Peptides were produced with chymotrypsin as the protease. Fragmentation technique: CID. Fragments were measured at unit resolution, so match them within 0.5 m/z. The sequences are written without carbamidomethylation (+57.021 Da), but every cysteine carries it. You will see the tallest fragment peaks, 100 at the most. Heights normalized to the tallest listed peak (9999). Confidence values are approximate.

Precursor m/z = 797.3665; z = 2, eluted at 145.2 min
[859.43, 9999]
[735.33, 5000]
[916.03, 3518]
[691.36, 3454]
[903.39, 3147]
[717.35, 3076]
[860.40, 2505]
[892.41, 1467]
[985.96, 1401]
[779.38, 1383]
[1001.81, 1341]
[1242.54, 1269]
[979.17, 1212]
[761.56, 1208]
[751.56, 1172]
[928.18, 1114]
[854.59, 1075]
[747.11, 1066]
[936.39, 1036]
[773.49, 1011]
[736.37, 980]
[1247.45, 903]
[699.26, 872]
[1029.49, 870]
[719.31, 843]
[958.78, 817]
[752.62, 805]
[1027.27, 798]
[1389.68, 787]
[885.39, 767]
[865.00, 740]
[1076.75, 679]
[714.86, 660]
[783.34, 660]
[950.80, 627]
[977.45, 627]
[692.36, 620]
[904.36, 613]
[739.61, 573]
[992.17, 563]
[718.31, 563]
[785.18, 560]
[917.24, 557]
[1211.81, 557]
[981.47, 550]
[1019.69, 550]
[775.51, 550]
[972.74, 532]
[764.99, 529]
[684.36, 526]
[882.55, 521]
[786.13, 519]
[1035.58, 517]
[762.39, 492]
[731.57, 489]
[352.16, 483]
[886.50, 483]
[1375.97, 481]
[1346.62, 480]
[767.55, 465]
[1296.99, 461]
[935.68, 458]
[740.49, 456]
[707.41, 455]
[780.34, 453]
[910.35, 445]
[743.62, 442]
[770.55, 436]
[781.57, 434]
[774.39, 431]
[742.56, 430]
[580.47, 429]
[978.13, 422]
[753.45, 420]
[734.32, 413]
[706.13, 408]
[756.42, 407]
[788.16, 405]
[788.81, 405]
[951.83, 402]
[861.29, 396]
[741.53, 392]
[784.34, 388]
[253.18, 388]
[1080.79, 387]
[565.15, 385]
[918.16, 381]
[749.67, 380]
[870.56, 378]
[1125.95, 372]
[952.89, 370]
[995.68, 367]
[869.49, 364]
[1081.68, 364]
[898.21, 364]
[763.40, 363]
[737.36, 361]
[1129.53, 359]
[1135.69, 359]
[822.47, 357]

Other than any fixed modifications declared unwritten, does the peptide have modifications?
Modifications to report: none.

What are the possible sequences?
TCSSEGLPAPEIFW
Confidence: almost certain, 99%

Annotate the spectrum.
- 352.16: y2
- 565.15: b5
- 691.36: y5
- 692.36: y5+i
- 717.35: b7-18
- 718.31: b7-18+i
- 735.33: b7
- 736.37: b7+i
- 762.39: y6
- 859.43: y7
- 860.40: y7+i
- 885.39: b9-18
- 886.50: b9-18+i
- 903.39: b9
- 904.36: b9+i
- 1029.49: y9
- 1129.53: b11
- 1242.54: b12
- 1389.68: b13

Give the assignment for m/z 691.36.
Peak m/z 691.36 -> y5: the last 5 residues (PEIFW), charge 1+.

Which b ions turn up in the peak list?
b5, b7, b9, b11, b12 and b13.